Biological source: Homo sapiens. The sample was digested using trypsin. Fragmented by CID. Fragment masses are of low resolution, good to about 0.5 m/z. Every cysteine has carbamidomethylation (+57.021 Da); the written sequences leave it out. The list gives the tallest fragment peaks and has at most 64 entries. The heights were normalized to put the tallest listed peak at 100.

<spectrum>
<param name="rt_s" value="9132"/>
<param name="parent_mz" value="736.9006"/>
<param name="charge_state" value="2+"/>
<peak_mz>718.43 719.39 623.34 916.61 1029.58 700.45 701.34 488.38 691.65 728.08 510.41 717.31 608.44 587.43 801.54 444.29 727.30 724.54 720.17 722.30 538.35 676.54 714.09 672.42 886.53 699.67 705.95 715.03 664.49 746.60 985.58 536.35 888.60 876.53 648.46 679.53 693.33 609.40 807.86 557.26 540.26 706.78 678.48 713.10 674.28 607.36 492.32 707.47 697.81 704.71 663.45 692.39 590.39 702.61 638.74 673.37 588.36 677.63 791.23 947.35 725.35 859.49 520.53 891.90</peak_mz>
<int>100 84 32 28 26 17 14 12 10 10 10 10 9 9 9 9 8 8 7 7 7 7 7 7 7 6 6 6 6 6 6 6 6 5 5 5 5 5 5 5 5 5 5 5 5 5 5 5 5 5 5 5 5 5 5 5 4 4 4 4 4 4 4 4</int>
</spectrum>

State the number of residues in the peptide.
Length: 13 residues.

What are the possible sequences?
SENLIDDVVSLIR (99%)

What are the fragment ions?
y8+ 916.61
y9+ 1029.58
y4+ 488.38
parent-H2O++ 728.08
y5+ 587.43
y7+ 801.54
b4+ 444.29
b6+ 672.42
b8+ 886.53
b9+ 985.58
b5+ 557.26
b5-NH3+ 540.26
y5+ iso1 588.36

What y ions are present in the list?
y4, y5, y7, y8 and y9.

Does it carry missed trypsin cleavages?
None were missed.